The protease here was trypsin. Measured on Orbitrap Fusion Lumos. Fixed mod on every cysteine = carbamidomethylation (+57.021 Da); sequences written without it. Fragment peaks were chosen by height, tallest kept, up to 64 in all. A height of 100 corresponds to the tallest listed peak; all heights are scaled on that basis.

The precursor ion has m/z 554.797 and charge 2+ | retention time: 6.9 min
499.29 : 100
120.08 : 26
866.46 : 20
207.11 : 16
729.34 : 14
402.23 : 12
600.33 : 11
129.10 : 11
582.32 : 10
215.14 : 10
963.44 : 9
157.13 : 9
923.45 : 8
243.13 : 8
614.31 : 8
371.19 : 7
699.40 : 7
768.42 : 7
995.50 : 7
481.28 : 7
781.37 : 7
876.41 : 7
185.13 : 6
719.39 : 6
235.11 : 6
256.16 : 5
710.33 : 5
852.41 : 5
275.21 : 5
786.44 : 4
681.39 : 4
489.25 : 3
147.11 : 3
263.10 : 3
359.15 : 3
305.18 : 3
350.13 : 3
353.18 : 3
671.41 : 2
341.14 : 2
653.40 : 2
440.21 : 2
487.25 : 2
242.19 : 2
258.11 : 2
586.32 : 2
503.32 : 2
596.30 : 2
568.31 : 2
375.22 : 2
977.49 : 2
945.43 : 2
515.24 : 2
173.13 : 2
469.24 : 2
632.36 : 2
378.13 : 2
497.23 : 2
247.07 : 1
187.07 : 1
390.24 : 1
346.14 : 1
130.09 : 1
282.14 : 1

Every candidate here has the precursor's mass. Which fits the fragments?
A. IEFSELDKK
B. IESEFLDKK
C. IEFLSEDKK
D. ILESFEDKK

Answer: A

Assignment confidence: firm
Peak identities:
* 120.08 = imm(F)
* 129.10 = y1-H2O
* 130.09 = y1-NH3
* 147.11 = y1
* 215.14 = a2
* 243.13 = b2
* 275.21 = y2
* 390.24 = y3
* 489.25 = y8-H2O++
* 503.32 = y4
* 632.36 = y5
* 719.39 = y6
* 866.46 = y7
* 977.49 = y8-H2O
* 995.50 = y8